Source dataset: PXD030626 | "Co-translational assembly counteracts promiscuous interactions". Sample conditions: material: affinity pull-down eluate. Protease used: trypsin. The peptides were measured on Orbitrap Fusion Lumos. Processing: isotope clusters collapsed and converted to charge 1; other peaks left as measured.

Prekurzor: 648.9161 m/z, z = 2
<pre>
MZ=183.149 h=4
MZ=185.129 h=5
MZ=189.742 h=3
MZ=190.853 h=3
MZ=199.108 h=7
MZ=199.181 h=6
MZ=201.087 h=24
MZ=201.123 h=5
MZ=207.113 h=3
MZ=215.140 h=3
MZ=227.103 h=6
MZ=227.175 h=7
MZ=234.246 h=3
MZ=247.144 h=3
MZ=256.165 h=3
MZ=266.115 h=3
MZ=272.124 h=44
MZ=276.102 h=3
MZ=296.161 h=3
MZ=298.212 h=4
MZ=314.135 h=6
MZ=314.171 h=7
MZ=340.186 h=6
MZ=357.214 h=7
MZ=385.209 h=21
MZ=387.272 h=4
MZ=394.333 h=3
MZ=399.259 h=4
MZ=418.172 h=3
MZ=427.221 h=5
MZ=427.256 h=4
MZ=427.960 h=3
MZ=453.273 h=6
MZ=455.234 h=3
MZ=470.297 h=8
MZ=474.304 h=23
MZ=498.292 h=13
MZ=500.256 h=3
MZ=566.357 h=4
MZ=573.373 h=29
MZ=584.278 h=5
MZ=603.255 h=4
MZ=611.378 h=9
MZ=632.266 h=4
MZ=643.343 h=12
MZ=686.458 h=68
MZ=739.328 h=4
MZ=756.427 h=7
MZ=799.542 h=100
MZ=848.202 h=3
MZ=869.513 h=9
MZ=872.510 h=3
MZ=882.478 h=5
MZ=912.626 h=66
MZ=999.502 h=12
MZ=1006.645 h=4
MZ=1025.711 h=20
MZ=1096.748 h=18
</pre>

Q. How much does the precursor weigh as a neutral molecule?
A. Computed: 1295.818 Da. Method: (m/z − 1.00728) × 2.

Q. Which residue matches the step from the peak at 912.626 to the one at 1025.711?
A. The gap amounts to 113.085; the matching residue is leucine or isoleucine (L/I) at residue mass 113.084.

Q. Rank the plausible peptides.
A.
1. AEALLILVSIVR - 99%

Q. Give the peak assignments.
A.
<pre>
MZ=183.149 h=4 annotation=?
MZ=185.129 h=5 annotation=AL internal
MZ=189.742 h=3 annotation=?
MZ=190.853 h=3 annotation=?
MZ=199.108 h=7 annotation=?
MZ=199.181 h=6 annotation=LL-CO internal
MZ=201.087 h=24 annotation=b2
MZ=201.123 h=5 annotation=SI internal
MZ=207.113 h=3 annotation=?
MZ=215.140 h=3 annotation=?
MZ=227.103 h=6 annotation=?
MZ=227.175 h=7 annotation=LL internal
MZ=234.246 h=3 annotation=?
MZ=247.144 h=3 annotation=?
MZ=256.165 h=3 annotation=?
MZ=266.115 h=3 annotation=?
MZ=272.124 h=44 annotation=b3
MZ=276.102 h=3 annotation=?
MZ=296.161 h=3 annotation=EAL-H2O internal
MZ=298.212 h=4 annotation=ALL internal
MZ=314.135 h=6 annotation=?
MZ=314.171 h=7 annotation=EAL internal
MZ=340.186 h=6 annotation=?
MZ=357.214 h=7 annotation=a4
MZ=385.209 h=21 annotation=b4
MZ=387.272 h=4 annotation=y3
MZ=394.333 h=3 annotation=?
MZ=399.259 h=4 annotation=VSIV internal
MZ=418.172 h=3 annotation=?
MZ=427.221 h=5 annotation=?
MZ=427.256 h=4 annotation=EALL internal
MZ=427.960 h=3 annotation=?
MZ=453.273 h=6 annotation=?
MZ=455.234 h=3 annotation=?
MZ=470.297 h=8 annotation=a5
MZ=474.304 h=23 annotation=y4
MZ=498.292 h=13 annotation=b5
MZ=500.256 h=3 annotation=?
MZ=566.357 h=4 annotation=?
MZ=573.373 h=29 annotation=y5
MZ=584.278 h=5 annotation=?
MZ=603.255 h=4 annotation=?
MZ=611.378 h=9 annotation=b6
MZ=632.266 h=4 annotation=?
MZ=643.343 h=12 annotation=?
MZ=686.458 h=68 annotation=y6
MZ=739.328 h=4 annotation=?
MZ=756.427 h=7 annotation=?
MZ=799.542 h=100 annotation=y7
MZ=848.202 h=3 annotation=?
MZ=869.513 h=9 annotation=?
MZ=872.510 h=3 annotation=?
MZ=882.478 h=5 annotation=?
MZ=912.626 h=66 annotation=y8
MZ=999.502 h=12 annotation=?
MZ=1006.645 h=4 annotation=?
MZ=1025.711 h=20 annotation=y9
MZ=1096.748 h=18 annotation=y10
</pre>

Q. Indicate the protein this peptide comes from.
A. Coatomer subunit beta (SEC26, P41810), residues 593 to 604.

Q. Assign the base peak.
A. What appears at m/z 799.542 is y7, namely the last 7 residues (ILVSIVR), charge 1+.

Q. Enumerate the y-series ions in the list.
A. y3, y4, y5, y6, y7, y8, y9 and y10.